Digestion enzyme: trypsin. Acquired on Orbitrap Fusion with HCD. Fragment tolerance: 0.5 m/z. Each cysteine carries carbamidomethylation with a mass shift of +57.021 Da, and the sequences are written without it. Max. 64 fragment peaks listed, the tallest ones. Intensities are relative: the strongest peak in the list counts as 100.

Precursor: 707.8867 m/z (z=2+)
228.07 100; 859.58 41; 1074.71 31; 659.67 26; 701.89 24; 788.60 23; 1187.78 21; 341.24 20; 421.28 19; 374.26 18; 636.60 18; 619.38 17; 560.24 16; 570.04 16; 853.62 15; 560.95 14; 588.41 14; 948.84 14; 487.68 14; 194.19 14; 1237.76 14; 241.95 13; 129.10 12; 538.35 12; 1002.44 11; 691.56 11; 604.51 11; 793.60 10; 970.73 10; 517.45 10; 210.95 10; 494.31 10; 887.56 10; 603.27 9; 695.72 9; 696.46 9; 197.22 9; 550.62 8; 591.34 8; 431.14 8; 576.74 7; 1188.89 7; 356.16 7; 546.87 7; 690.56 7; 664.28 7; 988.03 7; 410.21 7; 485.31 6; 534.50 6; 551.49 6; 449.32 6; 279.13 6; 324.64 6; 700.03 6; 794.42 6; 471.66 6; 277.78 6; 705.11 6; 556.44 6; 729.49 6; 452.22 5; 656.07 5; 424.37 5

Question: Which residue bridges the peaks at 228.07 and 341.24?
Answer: Spacing 113.17 -> leucine or isoleucine (L/I), residue mass 113.08.

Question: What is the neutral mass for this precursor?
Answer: 1413.759 Da. Working: subtract the proton mass 1.00728 from the m/z, then multiply by 2.

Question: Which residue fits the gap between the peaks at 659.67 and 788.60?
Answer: It works out to 128.93, which fits glutamate (E) (residue mass 129.04).

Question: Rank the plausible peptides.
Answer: {"VQLSQAEATIQAR": "high"}

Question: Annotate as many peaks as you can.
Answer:
374.26 y(3) +QAR
588.41 y(5) +TI
659.67 y(6) +A
788.60 y(7) +E
859.58 y(8) +A
494.31 y(9)++ +Q
1074.71 y(10) +S
1187.78 y(11) +L
228.07 b(2) +VQ
341.24 b(3) +L
556.44 b(5) +SQ
410.21 b(4)-H2O
538.35 b(5)-H2O
1188.89 y(11) isotope

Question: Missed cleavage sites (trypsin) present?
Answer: Count: 0.

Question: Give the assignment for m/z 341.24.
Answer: m/z 341.24 is b(3): the first 3 residues (VQL), charge 1+.

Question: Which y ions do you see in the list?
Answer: y3, y5, y6, y7, y8, y9, y10 and y11.

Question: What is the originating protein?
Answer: Bifunctional protein GlmU (glmU, A0AAX3WD48), residues 239 to 251.